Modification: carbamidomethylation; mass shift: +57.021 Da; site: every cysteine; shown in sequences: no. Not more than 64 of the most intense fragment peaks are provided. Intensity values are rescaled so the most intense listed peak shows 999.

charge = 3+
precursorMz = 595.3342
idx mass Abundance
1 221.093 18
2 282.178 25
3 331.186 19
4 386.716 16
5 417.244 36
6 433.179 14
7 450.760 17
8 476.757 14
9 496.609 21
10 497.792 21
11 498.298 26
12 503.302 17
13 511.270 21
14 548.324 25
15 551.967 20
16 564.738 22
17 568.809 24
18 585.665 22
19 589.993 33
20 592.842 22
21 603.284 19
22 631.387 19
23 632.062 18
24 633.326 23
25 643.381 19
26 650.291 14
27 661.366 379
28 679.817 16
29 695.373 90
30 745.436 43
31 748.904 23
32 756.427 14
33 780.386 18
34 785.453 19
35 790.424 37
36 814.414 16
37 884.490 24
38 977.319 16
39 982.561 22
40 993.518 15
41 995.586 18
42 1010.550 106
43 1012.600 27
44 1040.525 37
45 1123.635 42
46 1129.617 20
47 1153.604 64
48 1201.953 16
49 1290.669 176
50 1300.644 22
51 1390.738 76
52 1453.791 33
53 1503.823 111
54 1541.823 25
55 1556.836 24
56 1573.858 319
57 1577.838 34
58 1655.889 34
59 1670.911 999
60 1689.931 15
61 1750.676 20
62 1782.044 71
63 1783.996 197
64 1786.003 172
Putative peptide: LPAIVHINHQPFLER (near certain)
PTMs: none; Molecular formula: C83H130N24O20; Bond coverage: 10 of 14; Neutral mass: 1782.981 Da; Peptide ends: one end was not made by the enzyme; Residues whose order the peaks leave open: N8-H9, P11-F12, L13-R15
Peaks accounted for:
m/z 417.244: y3
m/z 661.366: y5
m/z 331.186: y5++
m/z 1040.525: y8
m/z 1153.604: y9
m/z 1290.669: y10
m/z 695.373: y11++
m/z 1573.858: y13
m/z 1670.911: y14
m/z 282.178: b3
m/z 631.387: b6
m/z 995.586: b9
m/z 1123.635: b10
m/z 1556.836: y13-NH3
m/z 1783.996: precursor

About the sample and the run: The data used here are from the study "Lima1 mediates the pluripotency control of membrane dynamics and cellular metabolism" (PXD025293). The biological source of the sample is Mus musculus. Sample details: treatment: proximity-dependent biotinylation of Lima1 interactors; extract: anti-biotin antibody enrichment of biotinylated peptides. The peptides result from digestion with trypsin. The measurements were made on timsTOF Pro. Processing: isotope clusters collapsed and converted to charge 1; other peaks left as measured.